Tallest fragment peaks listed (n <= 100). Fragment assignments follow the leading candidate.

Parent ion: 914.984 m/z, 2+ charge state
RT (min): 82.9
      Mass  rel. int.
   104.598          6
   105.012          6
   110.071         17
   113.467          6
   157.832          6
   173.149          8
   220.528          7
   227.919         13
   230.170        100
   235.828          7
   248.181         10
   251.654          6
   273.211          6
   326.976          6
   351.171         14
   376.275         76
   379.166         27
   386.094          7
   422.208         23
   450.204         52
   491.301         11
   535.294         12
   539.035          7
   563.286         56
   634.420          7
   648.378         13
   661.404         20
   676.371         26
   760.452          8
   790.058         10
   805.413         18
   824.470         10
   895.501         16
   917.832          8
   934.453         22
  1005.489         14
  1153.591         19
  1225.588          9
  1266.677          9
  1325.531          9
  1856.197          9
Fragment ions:
ion	m/z
y(1)	376.28
y(2)	491.30
y(4)	661.40
y(5)	824.47
y(6)	895.50
y(8)	1153.59
y(9)	1266.68
b(1)	379.17
b(2)	450.20
b(3)	563.29
b(4)	676.37
b(5)	805.41
b(6)	934.45
b(7)	1005.49
a(1)	351.17
a(2)	422.21
a(3)	535.29
a(4)	648.38
whole tag	230.17
Possible sequences:
1. [TMT6plex]-C[Methylthio]ALIEEAYGLDK[TMT6plex] 99%
Formula: C75[13C]8H135N15[15N]2O24S2
Intensity explained: 75%
Cleavages seen: 10 of 11
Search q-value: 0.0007

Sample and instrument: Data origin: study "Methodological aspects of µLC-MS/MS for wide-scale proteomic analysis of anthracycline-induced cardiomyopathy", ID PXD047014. Material from Oryctolagus cuniculus was analysed. Sample details: strain: New Zealand White; material: left ventricular myocardium; tmt channels: daunorubicin-treated and saline control, 3 animals each. Proteins were subjected to digestion with trypsin. The fragmentation method was HCD, and the measurements were made on Q Exactive.